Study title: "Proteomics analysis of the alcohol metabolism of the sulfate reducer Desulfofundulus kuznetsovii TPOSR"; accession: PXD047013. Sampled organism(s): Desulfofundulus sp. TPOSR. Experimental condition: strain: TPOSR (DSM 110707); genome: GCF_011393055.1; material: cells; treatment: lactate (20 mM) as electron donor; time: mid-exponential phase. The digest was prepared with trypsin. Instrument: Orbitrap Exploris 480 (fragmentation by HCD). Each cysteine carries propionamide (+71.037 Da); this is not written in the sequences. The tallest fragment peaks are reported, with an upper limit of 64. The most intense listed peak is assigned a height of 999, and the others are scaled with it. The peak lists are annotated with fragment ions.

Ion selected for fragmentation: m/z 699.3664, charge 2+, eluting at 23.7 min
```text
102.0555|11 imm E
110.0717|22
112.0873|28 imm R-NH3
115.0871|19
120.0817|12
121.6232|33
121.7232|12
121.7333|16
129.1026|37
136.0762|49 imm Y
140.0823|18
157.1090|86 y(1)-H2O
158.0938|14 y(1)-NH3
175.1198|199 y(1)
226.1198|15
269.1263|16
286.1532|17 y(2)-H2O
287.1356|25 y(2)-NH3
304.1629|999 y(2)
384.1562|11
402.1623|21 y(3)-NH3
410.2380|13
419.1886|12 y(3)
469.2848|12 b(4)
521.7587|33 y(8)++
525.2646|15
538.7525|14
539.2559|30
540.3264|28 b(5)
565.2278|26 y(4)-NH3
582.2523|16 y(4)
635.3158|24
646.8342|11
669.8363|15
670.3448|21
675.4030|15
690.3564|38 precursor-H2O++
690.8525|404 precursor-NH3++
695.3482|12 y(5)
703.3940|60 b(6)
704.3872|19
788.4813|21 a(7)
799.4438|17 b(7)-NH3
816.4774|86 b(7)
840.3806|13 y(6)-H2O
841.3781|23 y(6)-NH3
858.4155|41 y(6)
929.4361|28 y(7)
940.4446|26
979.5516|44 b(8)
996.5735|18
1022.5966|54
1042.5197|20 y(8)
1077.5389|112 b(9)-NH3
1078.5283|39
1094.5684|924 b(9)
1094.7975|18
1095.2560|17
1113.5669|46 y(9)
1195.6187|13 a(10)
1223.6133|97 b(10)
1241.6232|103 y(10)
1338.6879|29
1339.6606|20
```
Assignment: RQALAYIYDER
Confidence: 0.99
Next best: none close
Modified residues: none | Precursor mass error: +6.0 ppm | Explained intensity: 86% | Backbone bonds with an ion: 10 of 10 | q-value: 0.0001 | Protein match: Large ribosomal subunit protein bL17 (rplQ, A0A1M6GAK4) | Protein positions: 60-70